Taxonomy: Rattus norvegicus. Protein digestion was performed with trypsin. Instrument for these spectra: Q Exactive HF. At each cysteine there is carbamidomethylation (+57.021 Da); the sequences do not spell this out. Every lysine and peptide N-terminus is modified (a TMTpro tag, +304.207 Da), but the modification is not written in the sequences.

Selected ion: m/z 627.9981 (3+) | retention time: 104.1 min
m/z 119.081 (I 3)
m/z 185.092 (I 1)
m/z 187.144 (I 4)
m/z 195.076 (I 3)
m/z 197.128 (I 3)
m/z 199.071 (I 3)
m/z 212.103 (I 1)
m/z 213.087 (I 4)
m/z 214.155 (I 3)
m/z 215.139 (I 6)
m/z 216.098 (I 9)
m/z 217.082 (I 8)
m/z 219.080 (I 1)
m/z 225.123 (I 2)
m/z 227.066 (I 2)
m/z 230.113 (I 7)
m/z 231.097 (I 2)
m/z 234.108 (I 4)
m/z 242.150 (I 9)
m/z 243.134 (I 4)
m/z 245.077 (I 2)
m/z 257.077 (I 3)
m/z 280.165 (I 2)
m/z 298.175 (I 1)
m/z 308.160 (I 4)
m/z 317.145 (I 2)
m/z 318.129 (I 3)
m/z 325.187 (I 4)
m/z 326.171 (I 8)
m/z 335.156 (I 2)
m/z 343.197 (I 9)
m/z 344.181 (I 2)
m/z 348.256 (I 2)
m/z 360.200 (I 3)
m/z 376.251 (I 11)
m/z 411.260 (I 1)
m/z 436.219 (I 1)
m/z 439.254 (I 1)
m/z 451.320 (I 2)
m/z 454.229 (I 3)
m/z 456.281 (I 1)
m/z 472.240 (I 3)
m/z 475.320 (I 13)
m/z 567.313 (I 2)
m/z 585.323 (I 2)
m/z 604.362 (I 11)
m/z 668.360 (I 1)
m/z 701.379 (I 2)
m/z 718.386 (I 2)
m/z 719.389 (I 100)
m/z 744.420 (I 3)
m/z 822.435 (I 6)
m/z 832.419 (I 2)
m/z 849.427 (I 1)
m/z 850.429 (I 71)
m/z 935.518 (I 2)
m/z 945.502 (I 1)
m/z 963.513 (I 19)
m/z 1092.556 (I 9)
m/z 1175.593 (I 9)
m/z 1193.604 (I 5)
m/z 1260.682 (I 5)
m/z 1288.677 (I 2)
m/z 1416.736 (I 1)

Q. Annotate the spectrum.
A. internal-TL-CO = 187.144, internal-TL-H2O = 197.128, internal-TQ-H2O = 212.103, internal-ET-H2O = 213.087, internal-LQ-CO = 214.155, internal-TL = 215.139, y2-H2O+ = 216.098, y2-NH3+ = 217.082, internal-LE-H2O = 225.123, internal-ED-H2O = 227.066, internal-TQ = 230.113, internal-ET = 231.097, y2+ = 234.108, internal-LQ = 242.150, internal-LE = 243.134, internal-ED = 245.077, y3-H2O+ = 317.145, y3-NH3+ = 318.129, internal-TLQ-H2O = 325.187, internal-LET-H2O = 326.171, y3+ = 335.156, internal-TLQ = 343.197, internal-LET = 344.181, a1+ = 348.256, b1+ = 376.251, internal-TLQI = 456.281, internal-ETLQ = 472.240, b2+ = 475.320, b3+ = 604.362, b4-H2O+ = 701.379, b4+ = 719.389, a5+ = 822.435, b5-H2O+ = 832.419, b5+ = 850.429, a6+ = 935.518, b6-H2O+ = 945.502, b6+ = 963.513, b7+ = 1092.556, b8-H2O+ = 1175.593, b8+ = 1193.604, b9-H2O+ = 1288.677, b10-H2O+ = 1416.736

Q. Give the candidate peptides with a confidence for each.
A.
1) AVEDMLETLQITQS - confident, 99%